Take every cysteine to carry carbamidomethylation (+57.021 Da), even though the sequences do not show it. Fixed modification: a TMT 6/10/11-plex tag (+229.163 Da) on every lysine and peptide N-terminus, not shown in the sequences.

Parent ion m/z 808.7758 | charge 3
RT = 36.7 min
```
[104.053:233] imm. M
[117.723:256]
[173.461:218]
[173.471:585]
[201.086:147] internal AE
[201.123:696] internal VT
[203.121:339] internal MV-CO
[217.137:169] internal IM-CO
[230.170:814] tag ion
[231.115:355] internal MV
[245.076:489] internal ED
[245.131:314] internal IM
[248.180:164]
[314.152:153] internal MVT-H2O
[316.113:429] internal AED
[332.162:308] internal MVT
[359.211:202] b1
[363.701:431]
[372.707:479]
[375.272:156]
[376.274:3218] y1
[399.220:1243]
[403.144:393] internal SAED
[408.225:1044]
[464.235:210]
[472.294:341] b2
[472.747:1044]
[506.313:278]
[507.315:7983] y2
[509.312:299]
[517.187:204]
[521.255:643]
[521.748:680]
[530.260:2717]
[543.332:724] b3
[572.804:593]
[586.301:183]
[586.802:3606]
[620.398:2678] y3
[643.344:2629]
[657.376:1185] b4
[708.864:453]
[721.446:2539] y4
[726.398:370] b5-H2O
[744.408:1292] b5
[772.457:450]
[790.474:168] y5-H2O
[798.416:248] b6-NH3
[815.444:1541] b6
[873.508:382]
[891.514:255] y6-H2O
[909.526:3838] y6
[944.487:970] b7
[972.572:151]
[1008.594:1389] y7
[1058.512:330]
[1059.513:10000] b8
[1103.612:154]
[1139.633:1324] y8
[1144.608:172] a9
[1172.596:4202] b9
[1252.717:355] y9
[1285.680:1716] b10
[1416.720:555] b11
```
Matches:
#1 ELANSAEDIIMVTSTIMK, probability 99%
Modified residues: only the fixed ones; Precursor mass error: -0.1 ppm; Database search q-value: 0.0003; Protein: Coatomer subunit gamma (CTHT_0012100, G0S125); Position in protein: 89-106; Organism: Chaetomium thermophilum; Observed mass: 2423.306 Da; Order not fixed by the main ion series: T13-S14

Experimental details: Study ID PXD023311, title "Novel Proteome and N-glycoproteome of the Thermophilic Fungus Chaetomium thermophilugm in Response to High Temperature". Sample species: Thermochaetoides thermophila. Sample details: strain: CGMCC 3.17990; material: mycelium; medium: CCM medium; time: 3 days growth; temperature: 30, 50 and 55 °C mixed in one TMT set; fraction: 7. Peptides were produced with trypsin as the protease. Measured on Q Exactive Plus (HCD).